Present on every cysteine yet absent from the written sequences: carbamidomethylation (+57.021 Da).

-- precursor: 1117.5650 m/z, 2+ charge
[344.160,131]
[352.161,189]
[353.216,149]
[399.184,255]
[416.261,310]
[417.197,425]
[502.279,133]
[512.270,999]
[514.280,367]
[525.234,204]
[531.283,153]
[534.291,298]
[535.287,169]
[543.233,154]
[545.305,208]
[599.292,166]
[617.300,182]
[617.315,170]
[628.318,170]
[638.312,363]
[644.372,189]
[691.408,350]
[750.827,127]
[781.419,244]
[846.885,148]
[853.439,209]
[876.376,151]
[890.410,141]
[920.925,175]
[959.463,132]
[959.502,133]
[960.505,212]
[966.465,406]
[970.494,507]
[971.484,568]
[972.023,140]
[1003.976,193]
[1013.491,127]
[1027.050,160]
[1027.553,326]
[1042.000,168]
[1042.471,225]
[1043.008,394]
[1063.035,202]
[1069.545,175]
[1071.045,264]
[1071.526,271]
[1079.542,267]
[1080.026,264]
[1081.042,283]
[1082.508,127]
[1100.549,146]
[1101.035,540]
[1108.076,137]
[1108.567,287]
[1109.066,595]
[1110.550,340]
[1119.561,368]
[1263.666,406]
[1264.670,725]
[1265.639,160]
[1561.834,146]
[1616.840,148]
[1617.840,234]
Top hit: DTVTISGPQAPVFEFVEQLR selected as M+1 (more likely than not) / DTVTISGPQ[Deamidated]APVFEFVEQLR (less likely)
Deamidation and a 13C precursor both add about 1 Da.
Source protein: Fatty acid synthase (FASN, P49327) | Protein positions: 647-666 | Taxon: Homo sapiens | Observed mass: 2233.115 Da (M+1 peak)
Peaks accounted for under the best match:
399.18,b4-H2O
416.26,y3
417.20,b4
512.27,b5-H2O
545.31,y4
617.32,b6
644.37,y5
959.50,y17++
970.49,b10
1108.08,p-H2O++
1108.57,p-NH3++
1109.07,p-NH3++ isotope
1263.67,y10
1264.67,y10 isotope
1616.84,y14
1617.84,y14 isotope

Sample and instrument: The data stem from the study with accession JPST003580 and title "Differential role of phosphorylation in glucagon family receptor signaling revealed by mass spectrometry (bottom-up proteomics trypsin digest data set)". The material is from Homo sapiens. Recorded for this sample: strain: FreeStyle 293-F; material: cells; treatment: vehicle (DMSO); time: 10 min. Digestion of the proteins employed trypsin.